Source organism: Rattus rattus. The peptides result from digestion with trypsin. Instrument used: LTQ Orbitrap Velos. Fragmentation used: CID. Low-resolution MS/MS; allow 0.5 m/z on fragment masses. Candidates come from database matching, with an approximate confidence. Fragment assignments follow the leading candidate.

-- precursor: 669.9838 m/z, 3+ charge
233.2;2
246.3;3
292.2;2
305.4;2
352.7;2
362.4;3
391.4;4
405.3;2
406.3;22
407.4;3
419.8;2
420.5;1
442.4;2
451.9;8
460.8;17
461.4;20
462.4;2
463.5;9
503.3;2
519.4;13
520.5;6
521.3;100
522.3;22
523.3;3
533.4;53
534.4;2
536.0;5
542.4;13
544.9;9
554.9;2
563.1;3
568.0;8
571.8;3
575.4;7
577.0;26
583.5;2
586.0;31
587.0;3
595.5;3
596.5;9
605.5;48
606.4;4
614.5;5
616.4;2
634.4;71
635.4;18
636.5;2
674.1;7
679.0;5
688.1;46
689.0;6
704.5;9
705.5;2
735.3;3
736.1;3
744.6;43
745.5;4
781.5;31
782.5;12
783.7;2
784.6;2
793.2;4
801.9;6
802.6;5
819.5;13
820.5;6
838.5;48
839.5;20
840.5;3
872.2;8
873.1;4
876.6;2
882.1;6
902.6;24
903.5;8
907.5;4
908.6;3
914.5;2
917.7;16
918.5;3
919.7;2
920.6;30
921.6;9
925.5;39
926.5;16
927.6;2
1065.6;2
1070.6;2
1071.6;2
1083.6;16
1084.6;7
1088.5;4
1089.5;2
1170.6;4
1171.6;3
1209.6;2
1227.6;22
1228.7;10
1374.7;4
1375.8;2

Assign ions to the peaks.
y4 = 521.3; y5 = 634.4; b7-H2O^2 = 533.4; b9-H2O^2 = 605.5; y7 = 838.5; b10^2 = 688.1; b11^2 = 744.6; y8 = 925.5; b8^2 = 586.0; y6 = 781.5; b6 = 920.6; b8-H2O^2 = 577.0; b6-H2O = 902.6; b9 = 1227.6; y3 = 406.3; y4+i = 522.3; b2 = 461.4; y7+i = 839.5; y5+i = 635.4; b6^2 = 460.8; y8+i = 926.5; b7 = 1083.6; b14^2 = 917.7; b7^2 = 542.4; b5 = 819.5; y6+i = 782.5; b9+i = 1228.7; b6+i = 921.6; y8^2 = 463.5; y9^2 = 544.9; b4 = 704.5; b3 = 575.4; b7+i = 1084.6; b13^2 = 882.1; b12^2 = 801.9; b9^2 = 614.5; y9 = 1088.5; b8 = 1170.6; y6^2 = 391.4; b10 = 1374.7; y2 = 246.3; b1 = 362.4; y3+i = 407.4; y10^2 = 595.5; y9+i = 1089.5; y4-H2O = 503.3; b2+i = 462.4; y5-H2O = 616.4; y7^2 = 419.8; b7-H2O = 1065.6; b4+i = 705.5; b10+i = 1375.8

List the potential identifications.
{"[+304.2054]-GVNEDTYSGFLDC[+57.0215]AR": "confident"}

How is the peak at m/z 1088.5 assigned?
The ion at m/z 1088.5 is y9, corresponding to the last 9 residues (YSGFLDCAR), charge 1+.

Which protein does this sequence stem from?
Mitochondrial glutamate carrier 1 (Slc25a22, A0A0G2K5L2, Rattus norvegicus), residues 259 to 273.

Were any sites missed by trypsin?
No site was missed.